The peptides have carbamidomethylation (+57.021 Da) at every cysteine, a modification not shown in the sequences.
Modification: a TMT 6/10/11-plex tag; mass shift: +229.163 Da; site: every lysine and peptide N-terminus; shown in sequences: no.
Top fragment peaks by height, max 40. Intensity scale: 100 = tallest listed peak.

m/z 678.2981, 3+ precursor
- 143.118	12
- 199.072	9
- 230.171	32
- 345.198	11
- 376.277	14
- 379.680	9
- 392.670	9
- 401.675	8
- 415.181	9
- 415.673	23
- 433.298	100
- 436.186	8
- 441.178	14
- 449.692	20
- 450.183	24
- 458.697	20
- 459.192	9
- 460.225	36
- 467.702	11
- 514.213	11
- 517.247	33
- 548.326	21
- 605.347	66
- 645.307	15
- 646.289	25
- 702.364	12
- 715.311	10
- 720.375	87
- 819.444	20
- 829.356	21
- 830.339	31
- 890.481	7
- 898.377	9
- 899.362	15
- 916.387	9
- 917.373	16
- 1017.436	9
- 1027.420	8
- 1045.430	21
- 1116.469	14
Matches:
1) DDGQ[Deamidated]S[Phospho]DSQAVDGDGK (high)
2) DDGQS[Phospho]DSQ[Deamidated]AVDGDGK (very low)
Elemental formula: C72[13C]8H128N19[15N]2O38P
Mass error: +2.4 ppm
Explained intensity: 66%
Cleavages seen: 11 of 14
Protein match: Chromogranin-A (Chga, P26339)
Protein's organism: Mus musculus
What each peak is for the leading candidate: 376.28 -> y1 | 433.30 -> y2 | 548.33 -> y3 | 605.35 -> y4 | 720.38 -> y5 | 819.44 -> y6 | 890.48 -> y7 | 345.20 -> b1 | 460.23 -> b2 | 517.25 -> b3 | 646.29 -> b4 | 702.36 -> y5-H2O | 715.31 -> b5-H3PO4 | 830.34 -> b6-H3PO4 | 917.37 -> b7-H3PO4 | 1045.43 -> b8-H3PO4 | 1116.47 -> b9-H3PO4 | 230.17 -> whole tag

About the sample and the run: Taxon: Mus musculus. Recorded for this sample: strain: C57BL/6J; material: pancreatic islets.